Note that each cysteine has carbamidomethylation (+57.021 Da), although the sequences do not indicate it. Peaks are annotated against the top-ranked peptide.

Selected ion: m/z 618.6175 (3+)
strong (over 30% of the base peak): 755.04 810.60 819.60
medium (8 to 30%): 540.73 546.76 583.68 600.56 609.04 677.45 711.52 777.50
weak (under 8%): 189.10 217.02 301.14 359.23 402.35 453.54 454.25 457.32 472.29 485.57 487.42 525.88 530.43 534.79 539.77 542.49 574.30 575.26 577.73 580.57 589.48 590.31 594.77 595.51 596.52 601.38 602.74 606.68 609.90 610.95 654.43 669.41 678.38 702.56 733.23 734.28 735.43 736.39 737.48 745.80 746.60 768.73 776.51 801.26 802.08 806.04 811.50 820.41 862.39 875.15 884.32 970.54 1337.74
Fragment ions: 189.10 is a2; 217.02 is b2; 301.14 is y3; 457.32 is y8^2; 485.57 is y9^2; 539.77 is b10^2; 540.73 is y15-18^3; 542.49 is y10^2; 546.76 is y15^3; 583.68 is y16-18^3; 677.45 is y6; 678.38 is y6 isotope; 711.52 is y13^2; 745.80 is y14-18^2; 755.04 is y14^2; 776.51 is y7; 777.50 is b14^2; 810.60 is y15-18^2; 819.60 is y15^2; 884.32 is b8; 970.54 is y9
Assignment: SEESNSHLGHVFNDGPK
Certainty: confident
Intensity explained: 64%
Residues the ladder does not order: S1-E2, N5-H7, F12-D14, G15-K17

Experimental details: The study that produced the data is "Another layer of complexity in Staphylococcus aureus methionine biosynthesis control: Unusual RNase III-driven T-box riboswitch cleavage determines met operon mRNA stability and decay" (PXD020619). Source species: Staphylococcus aureus subsp. aureus str. Newman. The proteins had been digested by trypsin. MS2 fragmentation method: CID. Expect fragment mass errors of up to 0.5 m/z.